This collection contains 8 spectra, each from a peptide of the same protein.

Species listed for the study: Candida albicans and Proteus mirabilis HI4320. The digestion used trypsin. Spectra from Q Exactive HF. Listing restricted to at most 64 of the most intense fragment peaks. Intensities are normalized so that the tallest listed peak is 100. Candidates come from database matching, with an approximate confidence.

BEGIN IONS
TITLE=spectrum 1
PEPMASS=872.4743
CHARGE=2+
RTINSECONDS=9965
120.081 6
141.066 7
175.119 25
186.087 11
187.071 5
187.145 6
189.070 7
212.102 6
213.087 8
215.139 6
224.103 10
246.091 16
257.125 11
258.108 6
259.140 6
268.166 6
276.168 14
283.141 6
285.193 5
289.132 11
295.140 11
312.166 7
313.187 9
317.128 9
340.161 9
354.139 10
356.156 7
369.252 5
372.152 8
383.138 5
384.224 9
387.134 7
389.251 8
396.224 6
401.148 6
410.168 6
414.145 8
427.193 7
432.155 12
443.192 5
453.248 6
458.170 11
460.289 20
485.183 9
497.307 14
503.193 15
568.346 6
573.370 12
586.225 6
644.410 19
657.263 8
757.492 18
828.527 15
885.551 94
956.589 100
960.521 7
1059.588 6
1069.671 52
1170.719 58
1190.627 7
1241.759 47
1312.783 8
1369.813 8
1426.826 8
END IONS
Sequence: ADMGGAATLAGALALAITR, 0.99
Identified fragments:
175.119	y1 +R
276.168	y2 +T
389.251	y3 +I
460.289	y4 +A
573.370	y5 +L
644.410	y6 +A
757.492	y7 +L
828.527	y8 +A
885.551	y9 +G
956.589	y10 +A
1069.671	y11 +L
1170.719	y12 +T
1241.759	y13 +A
1312.783	y14 +A
1369.813	y15 +G
1426.826	y16 +G
187.071	b2 +AD
432.155	b5 +MGG
503.193	b6 +A
259.140	y2-17
414.145	b5-18
485.183	b6-18
657.263	b8-18
186.087	int(GGA)
187.145	int(TL-28)
189.070	int(MG)
215.139	int(TL)
246.091	int(MGG)
257.125	int(GGAA)
313.187	int(LAGA)
317.128	int(MGGA)
369.252	int(ALAL)

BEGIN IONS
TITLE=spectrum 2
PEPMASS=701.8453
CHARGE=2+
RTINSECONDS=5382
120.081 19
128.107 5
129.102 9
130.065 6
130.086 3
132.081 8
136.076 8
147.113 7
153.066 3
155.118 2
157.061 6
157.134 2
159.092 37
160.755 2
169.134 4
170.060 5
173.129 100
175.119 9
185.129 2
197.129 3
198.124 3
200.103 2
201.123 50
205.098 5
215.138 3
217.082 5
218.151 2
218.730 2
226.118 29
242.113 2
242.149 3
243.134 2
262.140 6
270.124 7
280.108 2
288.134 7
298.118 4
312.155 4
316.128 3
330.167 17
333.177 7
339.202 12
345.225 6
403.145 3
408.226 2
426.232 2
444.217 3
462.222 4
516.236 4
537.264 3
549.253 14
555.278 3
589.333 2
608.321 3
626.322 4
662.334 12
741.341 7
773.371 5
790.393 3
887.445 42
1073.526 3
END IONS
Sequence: SIEWPQLSEADK, 0.99
Identified fragments:
147.113	y1 +K
262.140	y2 +D
333.177	y3 +A
462.222	y4 +E
549.253	y5 +S
662.334	y6 +L
790.393	y7 +Q
887.445	y8 +P
1073.526	y9 +W
537.264	y9^2+
201.123	b2 +SI
330.167	b3 +E
129.102	y1-18
130.086	y1-17
444.217	y4-18
773.371	y7-17
312.155	b3-18
173.129	a2
198.124	int(PQ-28)
215.138	int(IE-28)
217.082	int(SE)
226.118	int(PQ)
242.149	int(QL)
243.134	int(IE)
288.134	int(EW-28)
298.118	int(EW-18)
316.128	int(EW)
339.202	int(PQL)
403.145	int(SEAD)
426.232	int(PQLS)
555.278	int(PQLSE)
159.092	imm(W)

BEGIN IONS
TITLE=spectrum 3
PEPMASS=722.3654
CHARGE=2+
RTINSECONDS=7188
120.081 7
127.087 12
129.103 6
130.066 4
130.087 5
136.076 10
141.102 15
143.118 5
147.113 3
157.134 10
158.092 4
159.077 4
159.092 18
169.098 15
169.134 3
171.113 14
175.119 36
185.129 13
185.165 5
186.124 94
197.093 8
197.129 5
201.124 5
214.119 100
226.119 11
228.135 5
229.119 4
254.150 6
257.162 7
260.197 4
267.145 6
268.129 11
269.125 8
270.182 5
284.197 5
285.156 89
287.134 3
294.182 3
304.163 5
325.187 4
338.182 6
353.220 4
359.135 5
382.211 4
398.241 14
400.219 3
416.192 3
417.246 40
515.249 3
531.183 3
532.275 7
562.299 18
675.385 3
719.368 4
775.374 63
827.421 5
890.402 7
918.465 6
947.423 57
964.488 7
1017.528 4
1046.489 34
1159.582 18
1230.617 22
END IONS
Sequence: NVALVGDGWDLER, 0.99
Identified fragments:
175.119	y1 +R
304.163	y2 +E
417.246	y3 +L
532.275	y4 +D
775.374	y6 +GW
890.402	y7 +D
947.423	y8 +G
1046.489	y9 +V
1159.582	y10 +L
1230.617	y11 +A
214.119	b2 +NV
285.156	b3 +A
398.241	b4 +L
158.092	y1-17
287.134	y2-17
400.219	y3-17
515.249	y4-17
197.093	b2-17
267.145	b3-18
268.129	b3-17
186.124	a2
257.162	a3
143.118	int(VA-28)
157.134	int(AL-28)
171.113	int(VA)
185.129	int(AL)
270.182	int(LVG)
284.197	int(VAL)
359.135	int(DGW)
159.092	imm(W)
Probable second peptide in the scan: LDVDRVEHWVAQGATVSER [z=3] - b2 229.119, y7 719.368, y9 918.465, b8 964.488, y10 1017.528

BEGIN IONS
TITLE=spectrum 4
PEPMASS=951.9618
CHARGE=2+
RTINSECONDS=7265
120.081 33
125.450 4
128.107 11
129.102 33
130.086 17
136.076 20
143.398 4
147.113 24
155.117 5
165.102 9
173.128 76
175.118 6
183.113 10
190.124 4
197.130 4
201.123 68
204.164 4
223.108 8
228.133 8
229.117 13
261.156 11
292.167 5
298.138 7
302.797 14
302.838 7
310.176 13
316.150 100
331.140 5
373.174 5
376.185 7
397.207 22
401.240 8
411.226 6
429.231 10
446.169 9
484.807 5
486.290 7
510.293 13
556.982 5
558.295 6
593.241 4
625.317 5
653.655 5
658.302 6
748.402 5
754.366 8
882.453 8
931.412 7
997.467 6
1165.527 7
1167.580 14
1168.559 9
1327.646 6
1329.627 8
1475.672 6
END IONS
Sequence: TVDLFC[Carbamidomethyl]GLDKEDISYK, 0.99
Identified fragments:
147.113	y1 +K
310.176	y2 +Y
397.207	y3 +S
510.293	y4 +I
625.317	y5 +D
754.366	y6 +E
882.453	y7 +K
1167.580	y10 +GLD
201.123	b2 +TV
316.150	b3 +D
429.231	b4 +L
129.102	y1-18
130.086	y1-17
292.167	y2-18
183.113	b2-18
298.138	b3-18
411.226	b4-18
558.295	b5-18
173.128	a2
401.240	a4
229.117	int(DL)
331.140	int(C[Carbamidomethyl]GL)
373.174	int(DKE)
376.185	int(DLF)
446.169	int(C[Carbamidomethyl]GLD)
120.081	imm(F)
136.076	imm(Y)

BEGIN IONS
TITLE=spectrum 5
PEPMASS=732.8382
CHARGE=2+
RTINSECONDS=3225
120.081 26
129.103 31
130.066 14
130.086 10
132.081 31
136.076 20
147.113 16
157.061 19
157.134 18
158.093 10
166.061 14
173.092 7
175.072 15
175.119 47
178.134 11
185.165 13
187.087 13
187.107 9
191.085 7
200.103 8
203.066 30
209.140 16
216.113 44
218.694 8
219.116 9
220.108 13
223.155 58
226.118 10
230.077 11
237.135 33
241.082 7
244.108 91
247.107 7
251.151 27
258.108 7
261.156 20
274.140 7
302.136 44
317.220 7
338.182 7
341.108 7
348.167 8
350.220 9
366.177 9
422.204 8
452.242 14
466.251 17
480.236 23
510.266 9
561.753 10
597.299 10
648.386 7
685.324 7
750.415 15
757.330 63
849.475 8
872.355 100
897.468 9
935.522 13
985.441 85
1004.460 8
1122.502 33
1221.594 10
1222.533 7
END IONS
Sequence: GWVHIDC[Carbamidomethyl]SATYR, 0.99
Identified fragments:
175.119	y1 +R
338.182	y2 +Y
510.266	y4 +AT
597.299	y5 +S
757.330	y6 +C[Carbamidomethyl]
872.355	y7 +D
985.441	y8 +I
1122.502	y9 +H
561.753	y9^2+
244.108	b2 +GW
480.236	b4 +VH
158.093	y1-17
422.204	y3-17
216.113	a2
452.242	a4
173.092	int(AT)
209.140	int(VH-28)
223.155	int(HI-28)
237.135	int(VH)
251.151	int(HI)
350.220	int(VHI)
366.177	int(HID)
136.076	imm(Y)

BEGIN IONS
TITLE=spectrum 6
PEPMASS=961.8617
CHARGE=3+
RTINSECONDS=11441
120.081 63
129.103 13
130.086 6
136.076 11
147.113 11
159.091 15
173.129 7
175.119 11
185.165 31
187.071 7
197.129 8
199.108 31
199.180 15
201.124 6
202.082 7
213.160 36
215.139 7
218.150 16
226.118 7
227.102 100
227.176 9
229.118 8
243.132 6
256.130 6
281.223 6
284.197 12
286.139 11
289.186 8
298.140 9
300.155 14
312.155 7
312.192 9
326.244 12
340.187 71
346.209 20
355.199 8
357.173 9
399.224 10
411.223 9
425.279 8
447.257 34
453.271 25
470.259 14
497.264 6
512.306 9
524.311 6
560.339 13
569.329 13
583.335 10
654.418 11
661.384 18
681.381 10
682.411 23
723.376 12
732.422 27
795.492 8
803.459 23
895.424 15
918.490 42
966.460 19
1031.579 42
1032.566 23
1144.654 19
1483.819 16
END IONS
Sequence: LVLADGLIDASNFAPELIIDAATLTGAAK, 0.99
Identified fragments:
147.113	y1 +K
218.150	y2 +A
289.186	y3 +A
346.209	y4 +G
447.257	y5 +T
560.339	y6 +L
661.384	y7 +T
732.422	y8 +A
803.459	y9 +A
918.490	y10 +D
1031.579	y11 +I
1144.654	y12 +I
1483.819	y15 +PEL
213.160	b2 +LV
326.244	b3 +L
512.306	b5 +AD
569.329	b6 +G
682.411	b7 +L
795.492	b8 +I
129.103	y1-18
130.086	y1-17
201.124	y2-17
185.165	a2
654.418	a7
187.071	int(AD)
197.129	int(TL-18)
199.108	int(PE-28)
199.180	int(LI-28)
202.082	int(SN)
215.139	int(TL)
227.102	int(PE)
227.176	int(LI)
229.118	int(ID)
243.132	int(EL)
284.197	int(VLA)
286.139	int(DGL)
298.140	int(APE)
300.155	int(LAD)
340.187	int(PEL)
357.173	int(LADG)
399.224	int(VLAD)
411.223	int(APEL)
453.271	int(PELI)
681.381	int(PELIID)
120.081	imm(F)

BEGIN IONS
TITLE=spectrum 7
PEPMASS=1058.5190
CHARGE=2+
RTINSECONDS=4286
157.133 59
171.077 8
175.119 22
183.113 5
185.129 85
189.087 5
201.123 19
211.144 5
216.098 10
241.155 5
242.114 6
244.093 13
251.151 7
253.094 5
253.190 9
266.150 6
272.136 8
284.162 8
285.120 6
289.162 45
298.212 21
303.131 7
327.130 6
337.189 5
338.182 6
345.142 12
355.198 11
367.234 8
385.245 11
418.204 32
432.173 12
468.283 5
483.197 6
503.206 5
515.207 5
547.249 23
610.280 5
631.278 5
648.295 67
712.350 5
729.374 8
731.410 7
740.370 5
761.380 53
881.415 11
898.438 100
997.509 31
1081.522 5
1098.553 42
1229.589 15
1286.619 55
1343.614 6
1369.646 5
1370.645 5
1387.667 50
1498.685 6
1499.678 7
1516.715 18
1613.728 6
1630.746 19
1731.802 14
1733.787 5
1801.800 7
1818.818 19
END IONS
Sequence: ALISTNETGMTVHLTEENR, 0.99
Identified fragments:
175.119	y1 +R
289.162	y2 +N
418.204	y3 +E
547.249	y4 +E
648.295	y5 +T
761.380	y6 +L
898.438	y7 +H
997.509	y8 +V
1098.553	y9 +T
1229.589	y10 +M
1286.619	y11 +G
1387.667	y12 +T
1516.715	y13 +E
1630.746	y14 +N
1731.802	y15 +T
1818.818	y16 +S
185.129	b2 +AL
298.212	b3 +I
385.245	b4 +S
729.374	b7 +TNE
272.136	y2-17
881.415	y7-17
1081.522	y9-17
1369.646	y12-18
1370.645	y12-17
1498.685	y13-18
1499.678	y13-17
1613.728	y14-17
1801.800	y16-17
367.234	b4-18
468.283	b5-18
712.350	b7-17
157.133	a2
171.077	int(ST-18)
183.113	int(IS-18)
189.087	int(ST)
201.123	int(IS)
216.098	int(TN)
244.093	int(NE)
251.151	int(HL)
285.120	int(STN-18)
303.131	int(STN)
327.130	int(TNE-18)
338.182	int(TVH)
345.142	int(TNE)
432.173	int(STNE)

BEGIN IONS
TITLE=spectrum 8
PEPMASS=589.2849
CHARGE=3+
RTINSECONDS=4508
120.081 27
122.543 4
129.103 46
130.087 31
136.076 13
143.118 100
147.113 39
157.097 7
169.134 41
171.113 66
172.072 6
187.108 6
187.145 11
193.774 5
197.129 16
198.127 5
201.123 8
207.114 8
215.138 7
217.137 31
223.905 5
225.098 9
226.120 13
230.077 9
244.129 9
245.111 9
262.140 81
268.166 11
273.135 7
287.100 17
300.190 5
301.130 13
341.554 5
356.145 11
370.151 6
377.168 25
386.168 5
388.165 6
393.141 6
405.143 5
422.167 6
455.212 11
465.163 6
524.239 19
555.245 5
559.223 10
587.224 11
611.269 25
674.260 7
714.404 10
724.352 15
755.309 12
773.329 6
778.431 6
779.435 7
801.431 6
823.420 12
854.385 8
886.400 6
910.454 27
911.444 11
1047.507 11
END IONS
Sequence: VAVGNDYHSVLSFDDK, 0.99
Identified fragments:
147.113	y1 +K
262.140	y2 +D
377.168	y3 +D
524.239	y4 +F
611.269	y5 +S
724.352	y6 +L
823.420	y7 +V
910.454	y8 +S
1047.507	y9 +H
171.113	b2 +VA
129.103	y1-18
130.087	y1-17
244.129	y2-18
245.111	y2-17
143.118	a2
157.097	int(VG)
172.072	int(GN)
187.108	int(SV)
201.123	int(LS)
225.098	int(HS)
230.077	int(ND)
273.135	int(YH-28)
287.100	int(GND)
300.190	int(SVL)
301.130	int(YH)
370.151	int(YHS-18)
386.168	int(VGND)
388.165	int(YHS)
393.141	int(NDY)
465.163	int(SFDD)
120.081	imm(F)
136.076	imm(Y)

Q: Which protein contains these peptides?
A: Peptidase B (pepB, B4EZU1, Proteus mirabilis).

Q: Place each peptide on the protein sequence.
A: ALISTNETGMTVHLTEENR (23-41), NVALVGDGWDLER (59-71), SIEWPQLSEADK (87-98), TVDLFCGLDKEDISYK (131-146), ADMGGAATLAGALALAITR (218-236), LVLADGLIDASNFAPELIIDAATLTGAAK (283-311), VAVGNDYHSVLSFDDK (312-327), GWVHIDCSATYR (392-403).

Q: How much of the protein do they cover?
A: The protein has 431 residues and they cover 136 of them (32%).